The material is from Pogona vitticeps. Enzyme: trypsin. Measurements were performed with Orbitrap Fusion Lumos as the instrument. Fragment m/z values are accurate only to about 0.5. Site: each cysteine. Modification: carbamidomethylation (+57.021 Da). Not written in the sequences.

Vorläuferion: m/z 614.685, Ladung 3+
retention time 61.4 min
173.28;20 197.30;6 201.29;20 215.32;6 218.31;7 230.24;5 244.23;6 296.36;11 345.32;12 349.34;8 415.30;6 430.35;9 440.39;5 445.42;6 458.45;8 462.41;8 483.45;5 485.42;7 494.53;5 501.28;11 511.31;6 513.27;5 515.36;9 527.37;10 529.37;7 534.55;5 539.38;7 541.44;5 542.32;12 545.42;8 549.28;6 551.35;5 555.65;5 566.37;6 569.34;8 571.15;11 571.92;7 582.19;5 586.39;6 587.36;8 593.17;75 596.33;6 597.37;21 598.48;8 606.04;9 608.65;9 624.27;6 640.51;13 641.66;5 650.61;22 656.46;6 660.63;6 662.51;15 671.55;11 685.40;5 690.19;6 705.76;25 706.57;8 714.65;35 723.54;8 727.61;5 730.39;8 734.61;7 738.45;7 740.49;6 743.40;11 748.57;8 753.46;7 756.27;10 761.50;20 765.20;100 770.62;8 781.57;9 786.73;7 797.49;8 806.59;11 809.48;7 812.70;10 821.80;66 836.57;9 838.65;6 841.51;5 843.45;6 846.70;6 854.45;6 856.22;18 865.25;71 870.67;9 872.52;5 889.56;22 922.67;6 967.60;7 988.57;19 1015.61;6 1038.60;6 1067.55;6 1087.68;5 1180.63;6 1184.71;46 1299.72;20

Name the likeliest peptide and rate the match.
{"LSLTQDPVVKVAEIMAK": 0.99}

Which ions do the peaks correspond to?
y14 2+: 765.20
y11 2+: 593.17
y16 2+: 865.25
y15 2+: 821.80
y11: 1184.71
y13 2+: 714.65
y8: 889.56
y12 2+: 650.61
b2: 201.29
y12: 1299.72
a2: 173.28
y7: 761.50
y9: 988.57
y16-H2O 2+: 856.22
y6: 662.51
b6-H2O: 640.51
y5 2+ or b3-H2O: 296.36
y7-H2O: 743.40
y15-H2O 2+ or b15 2+: 812.70
b8-H2O: 836.57
a5: 515.36
y4: 462.41
y3: 349.34
y2: 218.31
b8: 854.45
b4: 415.30
b11: 1180.63
y10: 1087.68
b6-H2O isotope: 641.66
b10 2+: 541.44

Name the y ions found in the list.
y2, y3, y4, y6, y7, y8, y9, y10, y11, y12, y13, y14, y15 and y16.

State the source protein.
Heat shock 70 kDa protein 4L (HSPA4L, A0A6J0SQF3), residues 760 to 776.

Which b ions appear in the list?
b2, b4, b8, b10 and b11.

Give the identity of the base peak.
The peak at m/z 765.20 belongs to y14 2+, i.e. the last 14 residues (TQDPVVKVAEIMAK), charge 2+.